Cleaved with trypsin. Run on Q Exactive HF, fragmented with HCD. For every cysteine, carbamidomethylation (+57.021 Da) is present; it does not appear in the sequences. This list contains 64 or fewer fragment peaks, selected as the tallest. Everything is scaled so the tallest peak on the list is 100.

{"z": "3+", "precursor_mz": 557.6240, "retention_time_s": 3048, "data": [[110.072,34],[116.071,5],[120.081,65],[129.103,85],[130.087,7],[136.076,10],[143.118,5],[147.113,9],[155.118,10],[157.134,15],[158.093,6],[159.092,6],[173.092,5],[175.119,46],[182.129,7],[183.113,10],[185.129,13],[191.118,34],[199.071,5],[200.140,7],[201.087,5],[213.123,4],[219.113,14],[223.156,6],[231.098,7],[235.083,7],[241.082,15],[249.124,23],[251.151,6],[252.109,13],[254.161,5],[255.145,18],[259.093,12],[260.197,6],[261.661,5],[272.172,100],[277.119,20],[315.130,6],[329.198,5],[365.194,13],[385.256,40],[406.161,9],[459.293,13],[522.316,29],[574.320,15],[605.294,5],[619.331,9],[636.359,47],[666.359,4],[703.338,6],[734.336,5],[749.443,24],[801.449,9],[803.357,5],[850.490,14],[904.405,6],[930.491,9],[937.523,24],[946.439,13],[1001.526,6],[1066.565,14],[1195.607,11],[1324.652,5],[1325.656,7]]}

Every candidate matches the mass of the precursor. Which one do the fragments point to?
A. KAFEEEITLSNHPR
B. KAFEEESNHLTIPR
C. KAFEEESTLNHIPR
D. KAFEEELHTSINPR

Selected: C, KAFEEESTLNHIPR. Tally of matched b and y ions: 9 for A, 11 for B, 15 for C and 9 for D.

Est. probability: 0.99
Assignments: [(110.07, "Imm-H"), (120.08, "Imm-F"), (158.09, "y1-NH3"), (175.12, "y1"), (182.13, "b2-H2O"), (183.11, "b2-NH3"), (191.12, "int(AF-CO)"), (200.14, "b2"), (219.11, "int(AF)"), (223.16, "int(HI-CO)"), (231.10, "int(EE-CO)"), (241.08, "int(EE-H2O)"), (249.12, "int(FE-CO)"), (251.15, "int(HI)"), (252.11, "int(NH)"), (254.16, "y2-H2O"), (255.15, "y2-NH3"), (259.09, "int(EE)"), (261.66, "y4^2"), (272.17, "y2"), (277.12, "int(FE)"), (329.20, "b3-H2O"), (365.19, "int(LNH)"), (385.26, "y3"), (406.16, "int(FEE)"), (522.32, "y4"), (605.29, "b5"), (619.33, "y5-NH3"), (636.36, "y5"), (734.34, "b6"), (749.44, "y6"), (803.36, "b7-H2O"), (850.49, "y7"), (904.41, "b8-H2O"), (937.52, "y8"), (1066.57, "y9"), (1195.61, "y10"), (1324.65, "y11"), (1325.66, "y11+i")]
Another precursor seems to contribute: LAENIDAQLK [z=2] - y1 147.11, b2 185.13, y2 260.20, y4 459.29, y5 574.32, y7 801.45, y8 930.49, y9 1001.53